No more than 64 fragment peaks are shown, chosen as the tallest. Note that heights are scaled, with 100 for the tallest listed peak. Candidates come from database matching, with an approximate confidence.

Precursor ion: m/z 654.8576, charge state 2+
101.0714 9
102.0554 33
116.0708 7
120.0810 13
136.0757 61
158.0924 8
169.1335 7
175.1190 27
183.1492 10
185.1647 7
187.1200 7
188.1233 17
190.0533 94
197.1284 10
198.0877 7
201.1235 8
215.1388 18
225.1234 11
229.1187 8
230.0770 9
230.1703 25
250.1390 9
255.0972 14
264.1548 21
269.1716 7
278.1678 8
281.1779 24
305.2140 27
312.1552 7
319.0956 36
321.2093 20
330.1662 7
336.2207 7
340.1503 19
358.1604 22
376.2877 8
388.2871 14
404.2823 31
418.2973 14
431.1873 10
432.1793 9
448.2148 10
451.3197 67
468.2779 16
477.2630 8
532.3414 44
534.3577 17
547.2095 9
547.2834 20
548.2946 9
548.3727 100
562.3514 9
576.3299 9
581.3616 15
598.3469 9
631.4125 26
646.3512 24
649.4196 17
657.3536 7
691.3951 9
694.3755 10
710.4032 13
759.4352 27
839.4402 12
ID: [+42.0106]-M[+15.9949]ELDLTPK[+304.2071]
Match confidence: secure
Modified residues: acetylation on the N-terminus, oxidation on M1 and a TMTpro tag on K8 | Formula: C51[13C]7H98N10[15N]2O19S | Theoretical neutral mass: 1307.6967 Da | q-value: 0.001
Explained peaks:
- y2, 548.37
- b1, 190.05
- y1, 451.32
- b2, 319.10
- imm E, 102.06
- intact tag, 305.21
- y3-18, 631.41
- int. ELD, 358.16
- int. ELD-18, 340.15
- y3, 649.42
- b2-64, 255.10
- b3, 432.18
- b4, 547.21
- int. DLT, 330.17
- int. DLT-18, 312.16
Probable second peptide in the scan: [+304.2071]-VQVENDNVLVVSGER, charge 3, m/z 654.35; its peaks: y1 175.12, y4 448.21, b2 532.34, y5 547.28, y6 646.35, y7 759.44

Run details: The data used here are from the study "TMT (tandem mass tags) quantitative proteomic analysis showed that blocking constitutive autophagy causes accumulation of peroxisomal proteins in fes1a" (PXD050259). The sample originates from Arabidopsis thaliana. The sample: material: seedlings; medium: MS solid medium. Proteins were proteolysed with trypsin. The fragmentation method was HCD, and the measurements were made on Q Exactive HF.